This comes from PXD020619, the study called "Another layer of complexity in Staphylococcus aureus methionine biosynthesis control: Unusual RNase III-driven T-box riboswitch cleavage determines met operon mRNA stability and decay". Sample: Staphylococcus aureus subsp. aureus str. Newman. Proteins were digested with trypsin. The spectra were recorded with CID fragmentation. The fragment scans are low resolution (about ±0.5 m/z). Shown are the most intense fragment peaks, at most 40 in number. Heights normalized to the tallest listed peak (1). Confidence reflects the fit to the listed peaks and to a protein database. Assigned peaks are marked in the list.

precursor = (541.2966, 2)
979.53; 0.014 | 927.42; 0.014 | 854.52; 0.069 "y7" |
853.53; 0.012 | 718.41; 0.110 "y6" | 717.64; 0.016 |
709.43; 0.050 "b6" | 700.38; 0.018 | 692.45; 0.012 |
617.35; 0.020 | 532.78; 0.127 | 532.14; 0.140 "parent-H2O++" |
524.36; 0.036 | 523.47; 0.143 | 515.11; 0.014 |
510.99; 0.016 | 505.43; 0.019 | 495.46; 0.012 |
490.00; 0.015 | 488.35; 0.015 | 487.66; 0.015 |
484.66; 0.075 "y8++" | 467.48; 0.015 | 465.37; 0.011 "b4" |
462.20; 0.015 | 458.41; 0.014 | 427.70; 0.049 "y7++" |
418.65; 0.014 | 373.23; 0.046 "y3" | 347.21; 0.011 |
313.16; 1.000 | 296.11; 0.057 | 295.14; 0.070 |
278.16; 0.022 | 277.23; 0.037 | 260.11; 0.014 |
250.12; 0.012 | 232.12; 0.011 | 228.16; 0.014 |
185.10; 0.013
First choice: LNK(+8.01)TEDFAK(+8.01)
Confidence: near certain, 99%
Modifications: a heavy SILAC label on K3 and a heavy SILAC label on K9
Elemental formula: C35[13C]12H76N8[15N]4O16
Monoisotopic mass: 1080.5786 Da
Bonds covered: 5 of 8
From protein: Cytidylate kinase (cmk, A6QH26)
Protein positions: 48-56
Taxon: Staphylococcus aureus
Order taken from the database: E5-D6, F7-K9